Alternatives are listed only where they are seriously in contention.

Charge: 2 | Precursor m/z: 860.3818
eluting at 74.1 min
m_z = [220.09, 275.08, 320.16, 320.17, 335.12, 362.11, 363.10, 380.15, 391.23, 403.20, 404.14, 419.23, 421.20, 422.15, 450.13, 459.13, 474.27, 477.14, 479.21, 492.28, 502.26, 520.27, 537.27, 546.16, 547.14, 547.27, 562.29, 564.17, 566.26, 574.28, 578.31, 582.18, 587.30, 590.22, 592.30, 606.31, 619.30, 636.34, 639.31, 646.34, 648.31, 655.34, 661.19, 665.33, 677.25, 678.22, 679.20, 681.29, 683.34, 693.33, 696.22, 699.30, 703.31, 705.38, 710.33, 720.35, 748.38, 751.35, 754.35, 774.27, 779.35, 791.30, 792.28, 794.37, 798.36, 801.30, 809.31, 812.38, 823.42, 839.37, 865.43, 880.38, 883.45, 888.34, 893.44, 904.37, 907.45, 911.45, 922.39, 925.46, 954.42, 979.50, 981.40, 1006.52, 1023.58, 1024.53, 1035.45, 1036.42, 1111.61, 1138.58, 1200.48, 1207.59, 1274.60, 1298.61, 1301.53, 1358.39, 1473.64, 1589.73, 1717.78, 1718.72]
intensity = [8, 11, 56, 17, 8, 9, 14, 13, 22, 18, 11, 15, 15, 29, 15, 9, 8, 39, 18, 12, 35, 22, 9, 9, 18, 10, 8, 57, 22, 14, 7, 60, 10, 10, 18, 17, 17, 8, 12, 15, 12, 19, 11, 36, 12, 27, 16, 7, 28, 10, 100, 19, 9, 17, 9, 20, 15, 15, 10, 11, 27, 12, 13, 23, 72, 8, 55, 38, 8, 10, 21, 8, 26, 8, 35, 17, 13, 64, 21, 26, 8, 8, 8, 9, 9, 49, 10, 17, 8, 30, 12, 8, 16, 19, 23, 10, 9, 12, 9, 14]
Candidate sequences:
#1 VGYVTYDLLNC(cam)SDSN (0.99)
Elemental formula: C73H110N18O28S; Calculated monoisotopic mass: 1718.7458 Da; Mass error: +1.9 ppm; Bond coverage: 11 of 14; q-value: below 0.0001; Protein: Matrix metalloproteinase-9 (MMP9, B5X4C7); Position in protein: 657-671; Measured neutral mass: 1718.749 Da; Order not shown by the fragments: V1-Y3, S14-N15
Peak identities:
220.09: y2
335.12: y3
422.15: y4
582.18: y5
696.22: y6
809.31: y7
922.39: y8
1200.48: y10
1301.53: y11
320.16: b3
419.23: b4
520.27: b5
683.34: b6
798.36: b7
911.45: b8
1024.53: b9
1138.58: b10
1298.61: b11
404.14: y4-H2O
564.17: y5-H2O
678.22: y6-H2O
679.20: y6-NH3
791.30: y7-H2O
792.28: y7-NH3
904.37: y8-H2O
502.26: b5-H2O
665.33: b6-H2O
893.44: b8-H2O
1006.52: b9-H2O
391.23: a4
492.28: a5
655.34: a6
883.45: a8
275.08: int. NC(cam)
362.11: int. NC(cam)S
363.10: int. C(cam)SD
380.15: int. TYD
421.20: int. GYVT
450.13: int. C(cam)SDS
477.14: int. NC(cam)SD
479.21: int. VTYD

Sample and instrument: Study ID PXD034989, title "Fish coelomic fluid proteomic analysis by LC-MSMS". The peptides come from proteins digested with trypsin. The data come from timsTOF Pro.